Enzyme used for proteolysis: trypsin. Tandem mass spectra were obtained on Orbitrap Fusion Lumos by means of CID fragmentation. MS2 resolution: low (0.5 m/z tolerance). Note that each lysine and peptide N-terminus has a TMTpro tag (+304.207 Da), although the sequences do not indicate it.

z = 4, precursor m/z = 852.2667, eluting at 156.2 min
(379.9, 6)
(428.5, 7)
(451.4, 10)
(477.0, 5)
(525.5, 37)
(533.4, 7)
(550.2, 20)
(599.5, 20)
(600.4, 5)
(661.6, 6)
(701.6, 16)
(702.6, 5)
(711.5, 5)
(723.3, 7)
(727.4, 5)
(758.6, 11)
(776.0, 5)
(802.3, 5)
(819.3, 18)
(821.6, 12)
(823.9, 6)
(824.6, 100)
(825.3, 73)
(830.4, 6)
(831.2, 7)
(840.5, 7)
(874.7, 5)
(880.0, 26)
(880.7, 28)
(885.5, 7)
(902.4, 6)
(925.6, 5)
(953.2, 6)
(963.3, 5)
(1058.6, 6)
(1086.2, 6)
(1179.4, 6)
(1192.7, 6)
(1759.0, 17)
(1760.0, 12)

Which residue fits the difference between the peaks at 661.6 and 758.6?
gap=97.0; residue=proline (P); residue mass=97.1

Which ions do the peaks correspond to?
y1 +K at 451.4 | y3 +PI at 661.6 | y4 +P at 758.6 | y4++ at 379.9 | y5++ +P at 428.5 | y6++ +P at 477.0 | y7++ +P at 525.5 | y11++ at 727.4 | y12++ +P at 776.0 | y13++ +P at 824.6 | b2 +DI at 533.4 | b4 +PA at 701.6 | b6 +PS at 885.5 | b9 +PPL at 1192.7 | b15 at 1759.0 | b15++ at 880.0 | b21++ at 1179.4 | b14-H2O++ at 821.6 | b4 M+1 at 702.6 | b15 M+1 at 1760.0

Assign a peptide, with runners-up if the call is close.
DIPAPSPPLPLLSGVPPPPPLPPPPPIK (confidence 99%)

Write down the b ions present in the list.
b2, b4, b6, b9, b15 and b21.

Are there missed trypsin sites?
No, none.

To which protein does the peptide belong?
FH1/FH2 domain-containing protein 1 (FHOD1, Q9Y613), residues 568 to 595.